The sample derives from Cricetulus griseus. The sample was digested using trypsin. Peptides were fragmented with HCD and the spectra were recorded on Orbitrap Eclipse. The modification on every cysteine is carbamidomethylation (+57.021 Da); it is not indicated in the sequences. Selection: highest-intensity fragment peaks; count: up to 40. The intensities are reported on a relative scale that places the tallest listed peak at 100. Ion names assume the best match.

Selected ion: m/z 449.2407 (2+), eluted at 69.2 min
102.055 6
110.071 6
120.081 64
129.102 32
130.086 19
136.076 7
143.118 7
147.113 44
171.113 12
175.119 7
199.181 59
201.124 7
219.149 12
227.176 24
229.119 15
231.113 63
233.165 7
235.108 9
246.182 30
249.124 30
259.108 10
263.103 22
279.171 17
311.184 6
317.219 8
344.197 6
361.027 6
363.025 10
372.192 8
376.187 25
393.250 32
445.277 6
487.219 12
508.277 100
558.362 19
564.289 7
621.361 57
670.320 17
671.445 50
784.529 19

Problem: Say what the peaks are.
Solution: 508.277 = y4, 120.081 = immonium F, 621.361 = y5, 147.113 = y1, 129.102 = y1-H2O, 393.250 = y3, 246.182 = y2, 249.124 = a2, 376.187 = int. FID, 263.103 = int. DF, 130.086 = y1-NH3, 229.119 = int. ID, 487.219 = b4-H2O, 259.108 = b2-H2O, 235.108 = int. DF-CO, 372.192 = b3-H2O, 201.124 = int. ID-CO, 311.184 = y5++, 102.055 = a1

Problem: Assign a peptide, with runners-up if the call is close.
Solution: EFIDFVK (prob. 99%)
Probably mixed in: ILILQGLK, 2+, precursor 449.31. Ions: 227.176 = b2, 317.219 = y3, 445.277 = y4, 558.362 = y5, 671.445 = y6, 784.529 = y7